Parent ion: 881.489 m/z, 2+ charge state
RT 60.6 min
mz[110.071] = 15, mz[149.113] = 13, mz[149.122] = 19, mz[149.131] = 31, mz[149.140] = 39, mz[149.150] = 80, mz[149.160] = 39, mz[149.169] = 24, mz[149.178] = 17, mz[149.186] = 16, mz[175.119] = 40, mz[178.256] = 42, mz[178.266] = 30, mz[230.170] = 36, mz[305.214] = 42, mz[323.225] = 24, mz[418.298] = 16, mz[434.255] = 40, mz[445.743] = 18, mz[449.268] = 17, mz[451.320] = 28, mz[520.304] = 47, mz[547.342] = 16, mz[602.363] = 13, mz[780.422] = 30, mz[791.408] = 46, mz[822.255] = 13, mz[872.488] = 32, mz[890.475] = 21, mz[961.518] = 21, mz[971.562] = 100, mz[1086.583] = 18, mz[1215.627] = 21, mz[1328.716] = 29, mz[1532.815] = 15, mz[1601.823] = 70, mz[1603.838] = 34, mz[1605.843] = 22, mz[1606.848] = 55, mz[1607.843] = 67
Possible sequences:
- (tmtpro)-ELEDVAAQQLVSR | 0.99
PTMs: a TMTpro tag on the N-terminus; Theoretical neutral mass: 1760.9593 Da; Share of listed intensity explained: 34%; Bond coverage: 8 of 12; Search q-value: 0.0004; Residues whose order the peaks leave open: A7-Q8, Q9-S12
Annotation:
mz[110.071] = 15 unassigned, mz[149.113] = 13 unassigned, mz[149.122] = 19 unassigned, mz[149.131] = 31 unassigned, mz[149.140] = 39 unassigned, mz[149.150] = 80 unassigned, mz[149.160] = 39 unassigned, mz[149.169] = 24 unassigned, mz[149.178] = 17 unassigned, mz[149.186] = 16 unassigned, mz[175.119] = 40 y_1, mz[178.256] = 42 unassigned, mz[178.266] = 30 unassigned, mz[230.170] = 36 unassigned, mz[305.214] = 42 tag ion, mz[323.225] = 24 unassigned, mz[418.298] = 16 unassigned, mz[434.255] = 40 b_1, mz[445.743] = 18 unassigned, mz[449.268] = 17 unassigned, mz[451.320] = 28 unassigned, mz[520.304] = 47 unassigned, mz[547.342] = 16 b_2, mz[602.363] = 13 y_5, mz[780.422] = 30 unassigned, mz[791.408] = 46 b_4, mz[822.255] = 13 unassigned, mz[872.488] = 32 y_8, mz[890.475] = 21 b_5, mz[961.518] = 21 b_6, mz[971.562] = 100 y_9, mz[1086.583] = 18 y_10, mz[1215.627] = 21 y_11, mz[1328.716] = 29 y_12, mz[1532.815] = 15 unassigned, mz[1601.823] = 70 unassigned, mz[1603.838] = 34 unassigned, mz[1605.843] = 22 unassigned, mz[1606.848] = 55 unassigned, mz[1607.843] = 67 unassigned

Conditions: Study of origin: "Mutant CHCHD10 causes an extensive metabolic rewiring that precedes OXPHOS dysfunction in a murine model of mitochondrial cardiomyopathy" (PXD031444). The sample was taken from Mus musculus. The sample: material: heart. enzyme=trypsin. Peptides were fragmented with HCD and the spectra were recorded on Orbitrap Fusion Lumos.